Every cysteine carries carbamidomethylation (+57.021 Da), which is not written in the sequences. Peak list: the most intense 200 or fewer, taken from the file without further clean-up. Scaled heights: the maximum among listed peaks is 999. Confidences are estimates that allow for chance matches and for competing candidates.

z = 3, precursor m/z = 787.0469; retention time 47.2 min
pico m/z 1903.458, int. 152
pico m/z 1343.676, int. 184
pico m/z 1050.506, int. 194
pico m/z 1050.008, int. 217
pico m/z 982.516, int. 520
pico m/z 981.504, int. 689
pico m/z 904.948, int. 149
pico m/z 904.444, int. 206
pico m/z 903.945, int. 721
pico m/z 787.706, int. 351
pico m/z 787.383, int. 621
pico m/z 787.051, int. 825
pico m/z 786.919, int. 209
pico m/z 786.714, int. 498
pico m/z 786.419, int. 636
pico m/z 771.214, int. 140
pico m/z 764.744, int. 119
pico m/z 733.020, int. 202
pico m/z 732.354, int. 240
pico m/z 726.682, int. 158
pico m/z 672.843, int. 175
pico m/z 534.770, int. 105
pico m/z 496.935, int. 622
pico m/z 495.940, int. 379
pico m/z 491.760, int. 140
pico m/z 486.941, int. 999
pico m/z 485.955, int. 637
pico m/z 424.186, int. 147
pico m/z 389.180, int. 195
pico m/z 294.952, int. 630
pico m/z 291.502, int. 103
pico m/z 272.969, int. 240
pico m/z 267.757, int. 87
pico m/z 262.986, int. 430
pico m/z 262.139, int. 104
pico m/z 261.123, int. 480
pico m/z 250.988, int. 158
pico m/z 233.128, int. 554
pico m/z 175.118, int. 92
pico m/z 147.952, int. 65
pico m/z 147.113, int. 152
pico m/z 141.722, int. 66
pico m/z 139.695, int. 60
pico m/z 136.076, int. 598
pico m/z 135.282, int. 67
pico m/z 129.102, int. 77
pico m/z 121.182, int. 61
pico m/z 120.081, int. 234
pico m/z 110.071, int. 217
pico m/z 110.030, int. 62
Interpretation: YPYQSFQTPQHPSFLFQDK selected as M+1
Probability correct: 90%
PTMs: none; Formula: C112H152N26O31; Share of listed intensity explained: 50%; Precursor neutral mass: 2358.119 Da (M+1 peak)
Labelled peaks:
imm. H: 110.071
imm. F: 120.081
y1-H2O: 129.102
imm. Y: 136.076
y1: 147.113
a2: 233.128
b2: 261.123
y2: 262.139
int. PYQ: 389.180
b3: 424.186
y18+++: 732.354
parent+++: 786.714
parent+++ M+1: 787.051
parent+++ M+2: 787.383
y15++: 903.945
y15++ M+1: 904.444
y15++ M+2: 904.948
y8: 981.504
y8 M+1: 982.516
y11: 1343.676

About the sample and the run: organism=Homo sapiens. Fragmentation mode: HCD.